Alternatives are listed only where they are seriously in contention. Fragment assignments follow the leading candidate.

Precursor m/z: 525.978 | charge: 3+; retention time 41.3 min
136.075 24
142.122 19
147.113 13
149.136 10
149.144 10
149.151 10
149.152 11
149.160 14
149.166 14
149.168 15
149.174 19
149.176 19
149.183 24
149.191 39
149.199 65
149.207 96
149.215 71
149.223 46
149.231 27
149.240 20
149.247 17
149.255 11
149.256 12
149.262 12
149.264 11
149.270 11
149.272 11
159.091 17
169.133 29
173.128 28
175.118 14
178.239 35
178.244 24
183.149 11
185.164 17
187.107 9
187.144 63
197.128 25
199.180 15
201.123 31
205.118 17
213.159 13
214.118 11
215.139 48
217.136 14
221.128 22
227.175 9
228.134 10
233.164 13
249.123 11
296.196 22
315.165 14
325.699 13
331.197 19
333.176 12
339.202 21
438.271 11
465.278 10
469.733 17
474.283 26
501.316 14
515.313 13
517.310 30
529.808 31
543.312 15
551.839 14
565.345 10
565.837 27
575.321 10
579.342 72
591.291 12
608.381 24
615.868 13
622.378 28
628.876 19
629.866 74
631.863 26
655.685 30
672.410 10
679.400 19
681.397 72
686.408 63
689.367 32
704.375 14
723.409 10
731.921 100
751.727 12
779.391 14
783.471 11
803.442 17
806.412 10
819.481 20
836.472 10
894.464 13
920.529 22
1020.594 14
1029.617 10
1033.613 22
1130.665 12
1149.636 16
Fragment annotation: 205.12 = y2 +VS | 333.18 = y3 +Q | 543.31 = y5 +PI | 836.47 = y7 +RH | 1020.59 = y9 +AL | 1149.64 = y10 +E | 575.32 = y10++ | 631.86 = y11++ +L | 681.40 = y12++ +V | 731.92 = y13++ +T | 215.14 = b2 +IT | 1033.61 = b9 | 517.31 = b9++ | 1130.67 = b10 +P | 565.84 = b10++ | 622.38 = b11++ +I | 686.41 = b12++ +Q | 187.11 = y2-H2O | 315.17 = y3-H2O | 723.41 = y13-NH3++ | 197.13 = b2-H2O | 296.20 = b3-H2O | 187.14 = a2 | 339.20 = int. PIQ | 438.27 = int. PIQV
Peptide call: ITVLEALRHPIQVS
Probability: 0.99
Modifications: none; Elemental formula: C71H122N20O20; Calculated monoisotopic mass: 1574.9144 Da; Share of listed intensity explained: 30%; Backbone bonds with an ion: 10 of 13; Measured neutral mass: 1574.912 Da; Cleavage: one end was not made by the enzyme

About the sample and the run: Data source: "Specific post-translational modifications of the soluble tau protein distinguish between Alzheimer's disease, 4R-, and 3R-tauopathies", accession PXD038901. Organism of origin: Homo sapiens. Recorded for this sample: material: post mortem brain cortex. Cleavage enzyme: trypsin. Instrument: Orbitrap Fusion Lumos; fragmentation: HCD.